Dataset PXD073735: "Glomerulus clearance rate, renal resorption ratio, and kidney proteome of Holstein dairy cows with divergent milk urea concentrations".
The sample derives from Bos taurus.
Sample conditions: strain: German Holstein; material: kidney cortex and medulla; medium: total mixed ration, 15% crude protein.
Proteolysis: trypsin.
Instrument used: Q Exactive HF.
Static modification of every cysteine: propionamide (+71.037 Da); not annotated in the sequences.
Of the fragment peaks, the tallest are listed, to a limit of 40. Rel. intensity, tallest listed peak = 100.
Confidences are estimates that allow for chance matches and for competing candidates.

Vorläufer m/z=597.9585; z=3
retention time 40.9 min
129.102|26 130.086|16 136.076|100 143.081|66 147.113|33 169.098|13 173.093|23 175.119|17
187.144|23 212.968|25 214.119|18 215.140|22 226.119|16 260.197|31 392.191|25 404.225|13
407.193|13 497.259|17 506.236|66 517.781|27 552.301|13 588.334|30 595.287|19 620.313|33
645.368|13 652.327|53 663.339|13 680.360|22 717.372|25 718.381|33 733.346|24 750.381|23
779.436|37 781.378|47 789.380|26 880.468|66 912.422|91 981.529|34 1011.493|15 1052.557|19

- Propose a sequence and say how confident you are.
  (ac)-SYGRPPPDVEGM(ox)TSLK [0.99]

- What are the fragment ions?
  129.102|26 [y1-18] 130.086|16 [y1-17] 136.076|100 [immonium Y] 143.081|66 [unknown] 147.113|33 [y1] 169.098|13 [unknown] 173.093|23 [unknown] 175.119|17 [unknown]
187.144|23 [unknown] 212.968|25 [unknown] 214.119|18 [unknown] 215.140|22 [unknown] 226.119|16 [unknown] 260.197|31 [y2] 392.191|25 [unknown] 404.225|13 [unknown]
407.193|13 [internal PPPD] 497.259|17 [unknown] 506.236|66 [b4] 517.781|27 [unknown] 552.301|13 [unknown] 588.334|30 [y6-64] 595.287|19 [y11^2] 620.313|33 [unknown]
645.368|13 [unknown] 652.327|53 [unknown] 663.339|13 [unknown] 680.360|22 [unknown] 717.372|25 [unknown] 718.381|33 [y14-64^2] 733.346|24 [unknown] 750.381|23 [y14^2]
779.436|37 [unknown] 781.378|47 [y7] 789.380|26 [unknown] 880.468|66 [unknown] 912.422|91 [b8] 981.529|34 [unknown] 1011.493|15 [b9] 1052.557|19 [unknown]
Probably co-isolated: AAATTVQEYLK [z=2] - b2 143.081 | b3 214.119 | y4 552.301 | y5 680.360 | y6 779.436 | y8 981.529 | y9 1052.557